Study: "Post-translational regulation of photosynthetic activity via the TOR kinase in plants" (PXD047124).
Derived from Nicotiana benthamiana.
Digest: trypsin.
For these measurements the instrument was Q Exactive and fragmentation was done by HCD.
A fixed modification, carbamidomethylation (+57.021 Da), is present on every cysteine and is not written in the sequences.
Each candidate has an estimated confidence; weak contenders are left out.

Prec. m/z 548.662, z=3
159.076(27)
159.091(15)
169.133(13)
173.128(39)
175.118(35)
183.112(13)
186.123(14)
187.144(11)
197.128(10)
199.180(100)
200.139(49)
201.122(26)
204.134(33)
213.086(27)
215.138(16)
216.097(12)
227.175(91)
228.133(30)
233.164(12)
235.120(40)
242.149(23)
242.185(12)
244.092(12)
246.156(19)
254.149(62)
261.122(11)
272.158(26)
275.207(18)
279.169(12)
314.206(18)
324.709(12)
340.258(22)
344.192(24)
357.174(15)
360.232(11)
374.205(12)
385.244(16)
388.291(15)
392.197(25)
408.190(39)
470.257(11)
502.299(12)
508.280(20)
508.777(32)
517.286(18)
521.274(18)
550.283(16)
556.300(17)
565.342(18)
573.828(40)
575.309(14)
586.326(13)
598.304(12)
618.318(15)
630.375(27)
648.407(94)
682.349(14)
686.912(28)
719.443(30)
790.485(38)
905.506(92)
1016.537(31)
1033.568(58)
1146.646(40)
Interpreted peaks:
y2 275.207
y3 388.291
y5 648.407
y5²⁺ 324.709
y6 719.443
y7 790.485
y8 905.506
y9 1033.568
y9²⁺ 517.286
y10 1146.646
y10²⁺ 573.828
y11²⁺ 630.375
y12²⁺ 686.912
b2 159.076
b3 272.158
b4 385.244
y9-NH3 1016.537
y9-H2O²⁺ 508.280
y9-NH3²⁺ 508.777
b3-H2O 254.149
internal SI-CO 173.128
internal SI-H2O 183.112
internal IL-CO 199.180
internal SI 201.122
internal QD-CO 216.097
internal IL 227.175
internal LQ 242.149
internal LK 242.185
internal QD 244.092
internal PY 261.122
internal SIL 314.206
internal ILL 340.258
internal LQD 357.174
internal PYL 374.205
internal LLQD 470.257
internal PYLK 502.299
Proposed peptide: ASILLLQDAAPYLKK
Estimated probability: 99%
Other possibilities: -
Modified residues: none; Chemical formula: C77H130N18O21; Theoretical neutral mass: 1642.9658 Da; Matched intensity: 67%; Bond coverage: 11 of 14; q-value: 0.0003; Residues whose order the peaks leave open: A1-S2, P11-Y12